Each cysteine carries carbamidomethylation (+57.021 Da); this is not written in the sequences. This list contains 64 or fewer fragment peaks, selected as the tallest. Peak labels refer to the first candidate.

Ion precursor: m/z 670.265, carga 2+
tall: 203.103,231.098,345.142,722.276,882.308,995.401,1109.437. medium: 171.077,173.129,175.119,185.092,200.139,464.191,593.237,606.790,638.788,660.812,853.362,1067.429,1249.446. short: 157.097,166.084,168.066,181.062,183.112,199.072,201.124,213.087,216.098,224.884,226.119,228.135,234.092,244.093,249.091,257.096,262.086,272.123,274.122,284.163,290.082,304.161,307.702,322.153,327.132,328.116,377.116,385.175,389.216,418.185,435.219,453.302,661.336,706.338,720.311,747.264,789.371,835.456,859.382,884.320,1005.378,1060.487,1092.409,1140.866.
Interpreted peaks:
  882.308 y6
  1109.437 y8
  231.098 b2
  203.103 a2
  722.276 y5
  345.142 b3
  995.401 y7
  175.119 y1
  593.237 y4
  200.139 internal NL-CO
  464.191 y3
  262.086 internal CE-CO
  304.161 y2
  1092.409 y8-NH3
  244.093 internal EN
  228.135 internal NL
  274.122 internal LC
  327.132 b3-H2O
  216.098 internal EN-CO
  290.082 internal CE
  328.116 b3-NH3
  213.087 b2-H2O
First choice: TENLCEECER
Match confidence: secure
Mods: only the fixed ones | Molecular formula: C50H82N16O23S2 | Theoretical neutral mass: 1338.5180 Da | Explained intensity: 66% | Neutral mass: 1338.515 Da | Order not fixed by the main ion series: T1-E2

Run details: The digest was prepared with trypsin. Data were collected with HCD fragmentation on Q Exactive.